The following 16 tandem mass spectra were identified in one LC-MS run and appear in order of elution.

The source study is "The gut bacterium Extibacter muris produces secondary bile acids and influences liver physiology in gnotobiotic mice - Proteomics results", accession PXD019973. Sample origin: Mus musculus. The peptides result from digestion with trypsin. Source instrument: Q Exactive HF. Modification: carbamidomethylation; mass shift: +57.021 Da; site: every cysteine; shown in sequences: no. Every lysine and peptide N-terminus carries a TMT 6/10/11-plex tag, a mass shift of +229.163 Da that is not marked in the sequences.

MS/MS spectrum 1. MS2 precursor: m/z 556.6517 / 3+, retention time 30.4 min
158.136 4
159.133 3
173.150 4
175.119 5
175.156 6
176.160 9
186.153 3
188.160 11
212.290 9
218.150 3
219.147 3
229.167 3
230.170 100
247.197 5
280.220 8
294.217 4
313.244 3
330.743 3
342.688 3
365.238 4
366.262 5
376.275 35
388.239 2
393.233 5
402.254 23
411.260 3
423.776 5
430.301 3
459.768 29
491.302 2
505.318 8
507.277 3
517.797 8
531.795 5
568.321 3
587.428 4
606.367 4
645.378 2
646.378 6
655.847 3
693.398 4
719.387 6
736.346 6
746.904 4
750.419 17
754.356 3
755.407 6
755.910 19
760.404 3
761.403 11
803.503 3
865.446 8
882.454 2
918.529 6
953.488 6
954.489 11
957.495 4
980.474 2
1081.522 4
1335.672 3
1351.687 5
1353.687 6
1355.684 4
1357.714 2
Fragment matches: 376.28 y1, 505.32 y2, 606.37 y3, 693.40 y4, 750.42 y5, 865.45 y6, 980.47 y7, 1081.52 y8, 587.43 b1, 294.22 b1++, 803.50 b3, 402.25 b3++, 918.53 b4, 459.77 b4++, 531.80 b6++, 230.17 tag ion
Peptide call: KTDDGSTEK
Assignment confidence: 99%
Could also be: n/a

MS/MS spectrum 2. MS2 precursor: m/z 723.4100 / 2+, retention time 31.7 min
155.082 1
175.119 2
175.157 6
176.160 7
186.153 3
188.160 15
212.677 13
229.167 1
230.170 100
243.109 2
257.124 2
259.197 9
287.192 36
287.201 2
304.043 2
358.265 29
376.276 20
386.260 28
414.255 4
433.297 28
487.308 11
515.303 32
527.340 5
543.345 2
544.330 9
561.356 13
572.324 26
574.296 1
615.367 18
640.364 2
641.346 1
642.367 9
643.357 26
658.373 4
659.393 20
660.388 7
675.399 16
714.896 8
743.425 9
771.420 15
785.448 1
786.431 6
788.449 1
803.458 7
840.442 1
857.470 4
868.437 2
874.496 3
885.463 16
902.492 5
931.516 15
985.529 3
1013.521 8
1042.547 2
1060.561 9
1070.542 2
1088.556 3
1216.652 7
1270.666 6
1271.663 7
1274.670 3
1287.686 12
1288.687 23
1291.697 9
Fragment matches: 376.28 y1, 433.30 y2, 561.36 y3, 675.40 y4, 803.46 y5, 874.50 y6, 931.52 y7, 1060.56 y8, 287.19 b1, 386.26 b2, 515.30 b3, 572.32 b4, 643.36 b5, 771.42 b6, 885.46 b7, 1013.52 b8, 1070.54 b9, 543.35 y3-H2O, 544.33 y3-NH3, 658.37 y4-NH3, 786.43 y5-NH3, 857.47 y6-NH3, 1042.55 y8-H2O, 868.44 b7-NH3, 259.20 a1, 358.27 a2, 487.31 a3, 615.37 a5, 743.43 a6, 985.53 a8, 714.90 prec-NH3++, 243.11 internal QN, 257.12 internal GAQ, 230.17 tag ion
Peptide call: GVEGAQNQGK
Assignment confidence: 99%
Could also be: n/a

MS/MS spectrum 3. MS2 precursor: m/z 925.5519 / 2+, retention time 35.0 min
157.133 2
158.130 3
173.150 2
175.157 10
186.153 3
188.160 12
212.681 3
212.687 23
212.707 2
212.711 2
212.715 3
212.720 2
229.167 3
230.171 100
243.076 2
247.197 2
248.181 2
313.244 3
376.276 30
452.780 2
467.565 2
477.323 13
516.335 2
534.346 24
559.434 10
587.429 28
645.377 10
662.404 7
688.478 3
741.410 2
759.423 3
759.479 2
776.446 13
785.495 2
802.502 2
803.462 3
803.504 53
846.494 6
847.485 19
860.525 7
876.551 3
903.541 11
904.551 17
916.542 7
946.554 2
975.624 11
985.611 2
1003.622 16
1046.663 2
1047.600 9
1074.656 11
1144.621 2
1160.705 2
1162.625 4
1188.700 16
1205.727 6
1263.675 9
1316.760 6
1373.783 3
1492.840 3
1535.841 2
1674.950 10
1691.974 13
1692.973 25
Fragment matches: 376.28 y1, 477.32 y2, 534.35 y3, 662.40 y4, 776.45 y5, 847.49 y6, 946.55 y7, 1047.60 y8, 1162.63 y9, 1263.68 y10, 587.43 b1, 688.48 b2, 803.50 b3, 904.55 b4, 1003.62 b5, 1074.66 b6, 1188.70 b7, 1316.76 b8, 1373.78 b9, 516.34 y3-H2O, 645.38 y4-NH3, 759.42 y5-NH3, 1144.62 y9-H2O, 785.50 b3-H2O, 985.61 b5-H2O, 559.43 a1, 876.55 a4, 975.62 a5, 1046.66 a6, 1160.71 a7, 916.54 prec-H2O++, 230.17 tag ion
Peptide call: KTDTVANQGTK
Assignment confidence: 99%
Could also be: n/a

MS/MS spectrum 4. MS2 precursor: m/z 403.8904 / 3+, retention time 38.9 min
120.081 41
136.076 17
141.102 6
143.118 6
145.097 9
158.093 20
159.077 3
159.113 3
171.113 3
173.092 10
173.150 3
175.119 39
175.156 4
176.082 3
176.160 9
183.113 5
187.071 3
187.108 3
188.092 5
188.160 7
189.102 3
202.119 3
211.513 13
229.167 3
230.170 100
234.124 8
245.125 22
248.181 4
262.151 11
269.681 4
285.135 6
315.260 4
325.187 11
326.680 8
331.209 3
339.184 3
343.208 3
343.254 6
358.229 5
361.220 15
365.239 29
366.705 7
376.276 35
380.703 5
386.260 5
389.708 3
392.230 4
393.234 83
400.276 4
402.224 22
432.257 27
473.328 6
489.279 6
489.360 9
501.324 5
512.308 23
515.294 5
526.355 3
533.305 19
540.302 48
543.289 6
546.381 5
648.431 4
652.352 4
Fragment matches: 175.12 y1, 262.15 y2, 361.22 y3, 432.26 y4, 533.31 y5, 393.23 b1, 540.30 b2, 339.18 b3++, 389.71 b4++, 158.09 y1-NH3, 245.13 y2-NH3, 343.21 y3-H2O, 515.29 y5-H2O, 652.35 y6-H2O, 326.68 y6-H2O++, 380.70 b4-H2O++, 365.24 a1, 512.31 a2, 143.12 internal AV-CO, 145.10 internal TA-CO, 159.11 internal VS-CO, 171.11 internal AV, 173.09 internal TA, 187.11 internal VS, 285.14 internal FH, 120.08 imm(F), 136.08 imm(Y), 230.17 tag ion
Peptide call: YFHTAVSR
Assignment confidence: 99%
Could also be: n/a

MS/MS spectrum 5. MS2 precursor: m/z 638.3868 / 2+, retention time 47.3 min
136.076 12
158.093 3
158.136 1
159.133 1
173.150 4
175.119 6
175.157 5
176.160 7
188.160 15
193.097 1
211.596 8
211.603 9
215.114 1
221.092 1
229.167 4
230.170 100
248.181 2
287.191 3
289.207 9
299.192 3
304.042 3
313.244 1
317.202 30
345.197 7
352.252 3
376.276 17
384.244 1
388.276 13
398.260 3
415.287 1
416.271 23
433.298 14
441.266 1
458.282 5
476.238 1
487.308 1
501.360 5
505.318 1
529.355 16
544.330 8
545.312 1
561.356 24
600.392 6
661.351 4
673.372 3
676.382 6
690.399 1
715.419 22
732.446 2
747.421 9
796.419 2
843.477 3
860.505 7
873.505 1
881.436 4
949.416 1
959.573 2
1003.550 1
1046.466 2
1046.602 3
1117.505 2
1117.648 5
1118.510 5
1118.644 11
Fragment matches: 376.28 y1, 433.30 y2, 561.36 y3, 676.38 y4, 747.42 y5, 860.51 y6, 959.57 y7, 317.20 b1, 416.27 b2, 529.36 b3, 600.39 b4, 715.42 b5, 843.48 b6, 415.29 y2-H2O, 544.33 y3-NH3, 398.26 b2-H2O, 289.21 a1, 388.28 a2, 501.36 a3, 230.17 tag ion
Peptide call: SVLADQGK
Assignment confidence: 99%
Could also be: n/a

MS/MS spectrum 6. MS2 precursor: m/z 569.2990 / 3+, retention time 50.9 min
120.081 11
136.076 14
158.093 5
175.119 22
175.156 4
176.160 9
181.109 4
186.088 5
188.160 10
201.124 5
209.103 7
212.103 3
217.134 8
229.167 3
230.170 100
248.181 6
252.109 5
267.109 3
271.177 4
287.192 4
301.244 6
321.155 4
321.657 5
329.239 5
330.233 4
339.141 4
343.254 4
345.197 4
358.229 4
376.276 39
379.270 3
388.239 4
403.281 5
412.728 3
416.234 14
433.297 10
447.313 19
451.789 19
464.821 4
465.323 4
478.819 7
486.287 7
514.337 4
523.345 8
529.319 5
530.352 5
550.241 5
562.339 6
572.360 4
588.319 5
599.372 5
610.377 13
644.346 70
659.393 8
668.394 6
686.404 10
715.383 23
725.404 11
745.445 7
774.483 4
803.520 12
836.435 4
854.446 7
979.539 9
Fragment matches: 376.28 y1, 523.35 y2, 610.38 y3, 725.40 y4, 854.45 y5, 287.19 b1, 416.23 b2, 529.32 b3, 644.35 b4, 715.38 b5, 836.44 y5-H2O, 388.24 a2, 120.08 imm(F), 230.17 tag ion
Peptide call: GEIDAHEDSFK
Assignment confidence: 99%
Could also be: n/a

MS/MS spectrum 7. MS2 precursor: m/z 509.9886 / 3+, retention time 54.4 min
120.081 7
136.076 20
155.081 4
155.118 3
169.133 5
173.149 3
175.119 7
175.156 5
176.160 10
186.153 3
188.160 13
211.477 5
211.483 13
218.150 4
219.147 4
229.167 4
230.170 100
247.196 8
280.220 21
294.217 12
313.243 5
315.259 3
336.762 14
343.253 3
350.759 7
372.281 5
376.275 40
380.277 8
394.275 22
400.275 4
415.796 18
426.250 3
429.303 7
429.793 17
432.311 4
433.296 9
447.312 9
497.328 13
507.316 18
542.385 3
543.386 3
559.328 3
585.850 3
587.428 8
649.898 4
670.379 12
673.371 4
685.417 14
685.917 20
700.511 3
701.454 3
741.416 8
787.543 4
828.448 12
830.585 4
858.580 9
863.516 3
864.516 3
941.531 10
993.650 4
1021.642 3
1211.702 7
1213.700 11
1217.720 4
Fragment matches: 376.28 y1, 507.32 y2, 670.38 y3, 741.42 y4, 828.45 y5, 941.53 y6, 587.43 b1, 294.22 b1++, 700.51 b2, 350.76 b2++, 787.54 b3, 394.28 b3++, 858.58 b4, 429.79 b4++, 1021.64 b5, 830.59 a4, 993.65 a5, 136.08 imm(Y), 230.17 tag ion
Peptide call: KISAYMK
Assignment confidence: 99%
Could also be: n/a

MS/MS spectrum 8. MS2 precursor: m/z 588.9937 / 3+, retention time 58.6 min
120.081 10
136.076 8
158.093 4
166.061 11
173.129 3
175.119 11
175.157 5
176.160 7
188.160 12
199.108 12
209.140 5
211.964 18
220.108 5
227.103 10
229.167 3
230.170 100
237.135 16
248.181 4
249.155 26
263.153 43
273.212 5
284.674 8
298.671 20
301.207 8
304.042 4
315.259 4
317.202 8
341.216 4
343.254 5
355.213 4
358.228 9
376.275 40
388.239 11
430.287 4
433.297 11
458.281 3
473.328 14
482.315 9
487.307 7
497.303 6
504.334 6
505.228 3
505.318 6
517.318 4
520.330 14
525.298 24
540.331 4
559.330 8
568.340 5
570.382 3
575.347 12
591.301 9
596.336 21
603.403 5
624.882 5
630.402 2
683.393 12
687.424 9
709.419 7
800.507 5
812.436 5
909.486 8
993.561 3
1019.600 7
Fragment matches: 376.28 y1, 433.30 y2, 520.33 y3, 683.39 y4, 812.44 y5, 909.49 y6, 301.21 b1, 388.24 b2, 525.30 b3, 263.15 b3++, 596.34 b4, 298.67 b4++, 709.42 b5, 355.21 b5++, 273.21 a1, 497.30 a3, 568.34 a4, 120.08 imm(F), 136.08 imm(Y), 230.17 tag ion
Peptide call: ASHALFPEYSGK
Assignment confidence: 99%
Could also be: n/a

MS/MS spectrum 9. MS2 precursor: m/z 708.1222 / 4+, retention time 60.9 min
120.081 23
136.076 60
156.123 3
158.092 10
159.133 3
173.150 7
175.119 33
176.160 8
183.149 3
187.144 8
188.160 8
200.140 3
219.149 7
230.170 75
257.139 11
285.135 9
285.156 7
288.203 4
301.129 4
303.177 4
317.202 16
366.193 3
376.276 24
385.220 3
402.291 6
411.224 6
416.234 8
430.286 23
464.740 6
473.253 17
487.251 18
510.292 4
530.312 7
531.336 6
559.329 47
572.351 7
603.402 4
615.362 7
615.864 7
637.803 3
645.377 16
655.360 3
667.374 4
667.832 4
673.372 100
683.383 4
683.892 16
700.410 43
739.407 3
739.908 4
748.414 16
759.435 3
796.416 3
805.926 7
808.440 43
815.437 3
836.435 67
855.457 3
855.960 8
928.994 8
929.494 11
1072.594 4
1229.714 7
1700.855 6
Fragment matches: 175.12 y1, 288.20 y2, 572.35 y5, 700.41 y6, 815.44 y7, 1229.71 y9, 615.36 y9++, 683.89 y10++, 748.41 y11++, 805.93 y12++, 855.46 y13++, 928.99 y14++, 317.20 b1, 430.29 b2, 559.33 b3, 673.37 b4, 836.44 b5, 487.25 b6++, 667.83 b9++, 158.09 y1-NH3, 385.22 y3-NH3, 683.38 y6-NH3, 739.41 y11-H2O++, 655.36 b4-H2O, 402.29 a2, 531.34 a3, 645.38 a4, 808.44 a5, 257.14 internal HF-CO, 285.14 internal HF, 285.16 internal GIN, 301.13 internal YH, 530.31 internal GKD, 667.37 internal HGKD, 120.08 imm(F), 136.08 imm(Y), 230.17 tag ion, 615.86 y9++ isotope, 739.91 y11-H2O++ isotope, 929.49 y14++ isotope
Peptide call: SLENYHFVDEHGKDQGINIR
Assignment confidence: 99%
Could also be: n/a

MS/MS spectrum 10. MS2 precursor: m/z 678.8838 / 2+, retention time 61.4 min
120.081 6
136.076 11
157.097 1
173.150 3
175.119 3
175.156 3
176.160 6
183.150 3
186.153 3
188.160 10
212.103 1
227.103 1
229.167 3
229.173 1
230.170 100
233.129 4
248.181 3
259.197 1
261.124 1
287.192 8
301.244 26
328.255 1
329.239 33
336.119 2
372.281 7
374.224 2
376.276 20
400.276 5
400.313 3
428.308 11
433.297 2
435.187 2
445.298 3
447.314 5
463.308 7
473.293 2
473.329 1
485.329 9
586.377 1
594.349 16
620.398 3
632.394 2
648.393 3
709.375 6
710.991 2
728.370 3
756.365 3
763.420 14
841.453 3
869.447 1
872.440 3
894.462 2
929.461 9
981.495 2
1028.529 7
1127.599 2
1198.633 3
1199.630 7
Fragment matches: 376.28 y1, 463.31 y2, 594.35 y3, 709.38 y4, 872.44 y5, 929.46 y6, 1028.53 y7, 329.24 b1, 428.31 b2, 485.33 b3, 648.39 b4, 763.42 b5, 894.46 b6, 981.50 b7, 445.30 y2-H2O, 301.24 a1, 400.31 a2, 620.40 a4, 157.10 internal VG, 336.12 internal GYD, 435.19 internal VGYD, 136.08 imm(Y), 230.17 tag ion
Peptide call: VVGYDMSK
Assignment confidence: 99%
Could also be: n/a

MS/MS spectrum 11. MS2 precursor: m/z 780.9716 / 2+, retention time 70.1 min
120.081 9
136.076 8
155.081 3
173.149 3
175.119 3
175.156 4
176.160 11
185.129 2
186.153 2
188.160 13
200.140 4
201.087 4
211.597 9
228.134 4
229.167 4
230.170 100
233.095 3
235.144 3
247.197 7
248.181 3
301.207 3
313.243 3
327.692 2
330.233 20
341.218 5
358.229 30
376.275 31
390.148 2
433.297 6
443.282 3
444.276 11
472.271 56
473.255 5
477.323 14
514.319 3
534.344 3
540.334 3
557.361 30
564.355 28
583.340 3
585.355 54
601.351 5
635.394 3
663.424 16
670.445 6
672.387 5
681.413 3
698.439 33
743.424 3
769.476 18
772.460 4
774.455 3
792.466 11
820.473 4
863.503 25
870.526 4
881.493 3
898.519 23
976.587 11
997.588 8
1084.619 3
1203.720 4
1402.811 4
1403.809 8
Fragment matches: 376.28 y1, 477.32 y2, 564.36 y3, 663.42 y4, 792.47 y5, 863.50 y6, 976.59 y7, 1203.72 y9, 358.23 b1, 472.27 b2, 585.36 b3, 698.44 b4, 769.48 b5, 898.52 b6, 997.59 b7, 1084.62 b8, 774.46 y5-H2O, 681.41 b4-NH3, 881.49 b6-NH3, 330.23 a1, 444.28 a2, 557.36 a3, 670.45 a4, 870.53 a6, 772.46 prec-NH3++, 185.13 internal IA, 200.14 internal NL-CO, 201.09 internal AE, 228.13 internal NL, 341.22 internal NLI, 230.17 tag ion
Peptide call: QNLIAEVSTK
Assignment confidence: 99%
Could also be: n/a
Looks chimeric with: AAAASAAEAGIATPGTEGERDSDDALLK/4 at m/z 779.91, with 443.28 b3, 514.32 b4, 601.35 b5, 672.39 b6, 743.42 b7

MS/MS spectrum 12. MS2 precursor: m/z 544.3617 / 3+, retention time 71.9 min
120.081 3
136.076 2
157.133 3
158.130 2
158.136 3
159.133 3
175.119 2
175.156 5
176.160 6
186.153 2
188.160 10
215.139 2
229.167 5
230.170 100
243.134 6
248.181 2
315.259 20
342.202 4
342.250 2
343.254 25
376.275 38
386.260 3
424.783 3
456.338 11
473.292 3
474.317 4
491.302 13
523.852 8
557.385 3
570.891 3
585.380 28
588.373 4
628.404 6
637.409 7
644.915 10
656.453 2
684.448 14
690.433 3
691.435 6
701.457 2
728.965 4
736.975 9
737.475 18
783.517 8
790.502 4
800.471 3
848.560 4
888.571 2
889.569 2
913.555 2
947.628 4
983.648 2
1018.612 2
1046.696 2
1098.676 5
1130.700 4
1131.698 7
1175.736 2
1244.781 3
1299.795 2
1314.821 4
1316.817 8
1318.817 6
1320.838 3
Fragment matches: 376.28 y1, 491.30 y2, 848.56 y3, 424.78 y3++, 947.63 y4, 474.32 y4++, 1046.70 y5, 523.85 y5++, 1175.74 y6, 588.37 y6++, 644.92 y7++, 343.25 b1, 456.34 b2, 585.38 b3, 684.45 b4, 783.52 b5, 570.89 b6++, 628.40 b7++, 473.29 y2-H2O, 315.26 a1, 557.39 a3, 656.45 a4, 215.14 internal LE-CO, 243.13 internal LE, 342.20 internal LEV, 230.17 tag ion
Peptide call: ILEVVKDK
Assignment confidence: 99%
Could also be: n/a

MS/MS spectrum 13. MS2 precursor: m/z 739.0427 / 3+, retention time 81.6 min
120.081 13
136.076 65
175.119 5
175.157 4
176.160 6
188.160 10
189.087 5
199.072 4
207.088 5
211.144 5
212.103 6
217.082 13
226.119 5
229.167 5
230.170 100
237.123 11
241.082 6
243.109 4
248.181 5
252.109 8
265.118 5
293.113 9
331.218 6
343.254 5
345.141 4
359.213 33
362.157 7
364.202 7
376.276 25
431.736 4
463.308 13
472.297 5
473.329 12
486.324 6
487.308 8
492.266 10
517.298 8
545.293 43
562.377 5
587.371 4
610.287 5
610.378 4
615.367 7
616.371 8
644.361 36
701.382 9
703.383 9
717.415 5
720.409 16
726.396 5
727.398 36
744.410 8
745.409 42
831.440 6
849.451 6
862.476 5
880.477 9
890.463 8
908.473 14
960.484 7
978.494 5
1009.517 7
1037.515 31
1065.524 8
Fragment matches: 720.41 y4, 849.45 y5, 978.49 y6, 1065.52 y7, 359.21 b1, 545.29 b2, 644.36 b3, 745.41 b4, 908.47 b5, 1037.52 b6, 217.08 y2-H2O, 345.14 y3-H2O, 703.38 y4-NH3, 831.44 y5-H2O, 960.48 y6-H2O, 727.40 b4-H2O, 890.46 b5-H2O, 331.22 a1, 517.30 a2, 616.37 a3, 717.42 a4, 880.48 a5, 1009.52 a6, 237.12 internal TY-CO, 265.12 internal TY, 293.11 internal YE, 486.32 internal KQ, 487.31 internal EK, 615.37 internal EKQ, 744.41 internal EEKQ, 136.08 imm(Y), 230.17 tag ion
Peptide call: EWVTYEISEEKQES
Assignment confidence: 99%
Could also be: n/a

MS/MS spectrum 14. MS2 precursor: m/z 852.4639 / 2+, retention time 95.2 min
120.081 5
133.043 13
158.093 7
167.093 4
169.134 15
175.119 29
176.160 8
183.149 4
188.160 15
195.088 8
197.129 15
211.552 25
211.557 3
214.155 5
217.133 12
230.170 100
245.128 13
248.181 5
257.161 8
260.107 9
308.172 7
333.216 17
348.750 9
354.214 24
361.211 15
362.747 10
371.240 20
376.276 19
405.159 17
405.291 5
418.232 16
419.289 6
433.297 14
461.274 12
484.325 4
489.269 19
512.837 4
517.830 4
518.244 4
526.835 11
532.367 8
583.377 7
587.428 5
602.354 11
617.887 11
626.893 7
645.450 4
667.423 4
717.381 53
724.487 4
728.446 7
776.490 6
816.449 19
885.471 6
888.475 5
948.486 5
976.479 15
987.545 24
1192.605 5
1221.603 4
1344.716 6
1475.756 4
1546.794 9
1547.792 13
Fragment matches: 175.12 y1, 371.24 y3, 484.33 y4, 728.45 y6, 888.48 y7, 987.55 y8, 361.21 b1, 418.23 b2, 489.27 b3, 602.35 b4, 717.38 b5, 816.45 b6, 976.48 b7, 158.09 y1-NH3, 257.16 y2-NH3, 354.21 y3-NH3, 333.22 a1, 461.27 a3, 948.49 a7, 405.16 internal CPF, 518.24 internal CPFI, 120.08 imm(F), 133.04 imm(C(cam)), 230.17 tag ion
Peptide call: MGALDVCPFIPVR
Assignment confidence: 99%
Could also be: n/a

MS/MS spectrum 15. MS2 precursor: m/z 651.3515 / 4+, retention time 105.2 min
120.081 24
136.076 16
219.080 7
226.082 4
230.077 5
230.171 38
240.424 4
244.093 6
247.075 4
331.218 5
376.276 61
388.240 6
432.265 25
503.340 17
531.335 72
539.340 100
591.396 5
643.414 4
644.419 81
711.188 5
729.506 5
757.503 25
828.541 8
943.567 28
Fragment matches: 376.28 y1, 539.34 y2, 331.22 b1, 432.27 b2, 531.34 b3, 644.42 b4, 757.50 b5, 828.54 b6, 943.57 b7, 503.34 a3, 729.51 a5, 219.08 internal DM-CO, 226.08 internal NE-H2O, 230.08 internal ND, 244.09 internal NE, 247.08 internal DM, 120.08 imm(F), 136.08 imm(Y), 230.17 tag ion
Peptide call: TTVLLADMNDFGTVNEIYK
Assignment confidence: 99%
Could also be: n/a

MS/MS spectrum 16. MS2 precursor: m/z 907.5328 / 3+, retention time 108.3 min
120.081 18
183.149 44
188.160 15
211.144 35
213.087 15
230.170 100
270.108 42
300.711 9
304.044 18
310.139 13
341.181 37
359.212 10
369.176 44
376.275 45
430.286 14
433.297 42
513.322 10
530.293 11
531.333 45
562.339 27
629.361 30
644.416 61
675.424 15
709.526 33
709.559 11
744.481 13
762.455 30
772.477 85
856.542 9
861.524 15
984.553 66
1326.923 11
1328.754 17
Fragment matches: 376.28 y1, 433.30 y2, 562.34 y3, 675.42 y4, 762.46 y5, 861.52 y6, 1328.75 y11, 430.29 b2, 531.33 b3, 644.42 b4, 772.48 b5, 984.55 b7, 513.32 b3-H2O, 744.48 a5, 183.15 internal PI-CO, 211.14 internal PI, 213.09 internal PD, 270.11 internal PGD, 310.14 internal PDP, 369.18 internal VPGD, 230.17 tag ion
Peptide call: SLTIQPDPIVVPGDVVVSLEGK
Assignment confidence: 99%
Could also be: n/a